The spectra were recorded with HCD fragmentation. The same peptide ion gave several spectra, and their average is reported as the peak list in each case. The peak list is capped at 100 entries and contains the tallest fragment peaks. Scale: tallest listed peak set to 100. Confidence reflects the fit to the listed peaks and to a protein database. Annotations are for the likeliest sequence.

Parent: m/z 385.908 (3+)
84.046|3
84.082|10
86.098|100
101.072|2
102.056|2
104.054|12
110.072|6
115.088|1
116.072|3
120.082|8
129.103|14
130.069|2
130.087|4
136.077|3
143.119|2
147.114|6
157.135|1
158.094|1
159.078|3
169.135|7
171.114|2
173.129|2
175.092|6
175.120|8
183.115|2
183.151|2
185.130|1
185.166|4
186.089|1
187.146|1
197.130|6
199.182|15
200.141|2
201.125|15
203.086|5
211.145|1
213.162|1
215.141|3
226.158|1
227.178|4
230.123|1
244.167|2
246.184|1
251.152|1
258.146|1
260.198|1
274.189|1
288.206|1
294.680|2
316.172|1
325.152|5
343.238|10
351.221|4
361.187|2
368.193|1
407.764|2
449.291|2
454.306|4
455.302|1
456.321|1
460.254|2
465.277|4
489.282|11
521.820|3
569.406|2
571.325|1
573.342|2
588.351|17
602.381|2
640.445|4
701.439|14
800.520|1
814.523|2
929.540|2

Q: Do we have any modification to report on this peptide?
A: No modification to report.

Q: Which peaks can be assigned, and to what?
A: 86.10: imm L/I | 588.35: y5 | 199.18: a2 | 701.44: y6 | 129.10: y1-H2O | 489.28: y4 | 84.08: imm K-NH3 | 147.11: y1 | 227.18: b2 | 185.17: int. LV-CO | 351.22: y6++ | 465.28: y8++ | 130.09: y1-NH3 | 84.05: imm E-H2O | 521.82: y9++ | 102.06: imm E | 130.07: y2-NH3++ | 929.54: y8 | 407.76: y7++ | 814.52: y7 | 294.68: y5++ | 258.15: y2-H2O | 213.16: int. LV | 571.33: y5-NH3

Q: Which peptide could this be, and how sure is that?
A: IIDLLVGREK - 0.99

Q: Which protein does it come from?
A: Protein/nucleic acid deglycase 3 (yajL, Q46948), residues 168 to 177.

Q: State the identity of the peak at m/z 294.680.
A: m/z 294.680 is identified as y5++, representing the last 5 residues (VGREK), charge 2+.

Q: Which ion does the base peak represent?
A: m/z 86.098: imm L/I, the immonium ion of leucine or isoleucine.